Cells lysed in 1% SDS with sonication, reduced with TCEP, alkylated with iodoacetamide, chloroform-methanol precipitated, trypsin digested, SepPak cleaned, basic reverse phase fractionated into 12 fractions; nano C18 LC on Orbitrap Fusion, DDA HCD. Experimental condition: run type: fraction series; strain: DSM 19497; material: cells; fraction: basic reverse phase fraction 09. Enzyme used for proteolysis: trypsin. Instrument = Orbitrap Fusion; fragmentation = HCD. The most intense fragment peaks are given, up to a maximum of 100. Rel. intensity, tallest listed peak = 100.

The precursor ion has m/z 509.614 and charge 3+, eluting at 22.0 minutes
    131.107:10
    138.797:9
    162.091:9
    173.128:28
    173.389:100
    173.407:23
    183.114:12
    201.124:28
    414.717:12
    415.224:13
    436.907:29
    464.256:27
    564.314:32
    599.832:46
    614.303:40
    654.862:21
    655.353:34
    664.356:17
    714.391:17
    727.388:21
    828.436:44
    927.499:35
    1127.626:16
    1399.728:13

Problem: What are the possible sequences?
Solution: VTQATVVTLGSHSAR - 99%

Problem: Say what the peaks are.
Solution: y12++ 599.832, y8 828.436, y6 614.303, y9 927.499, y13-NH3++ 655.353, y11++ 564.314, a2 173.128, b2 201.124, y9++ 464.256, y7 727.388, y13-H2O++ 654.862, y14++ 714.391, y11 1127.626, y8++ 414.717, b2-H2O 183.114

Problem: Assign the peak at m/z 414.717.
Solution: Peak at m/z 414.717, assigned y8++: the last 8 residues (TLGSHSAR), charge 2+.

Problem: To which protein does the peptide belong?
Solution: Protein-export membrane protein SecF (secF, A0A0D8FY72), residues 106 to 120.

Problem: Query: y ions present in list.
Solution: y6, y7, y8, y9, y11, y12 and y14.

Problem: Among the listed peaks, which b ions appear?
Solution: b2.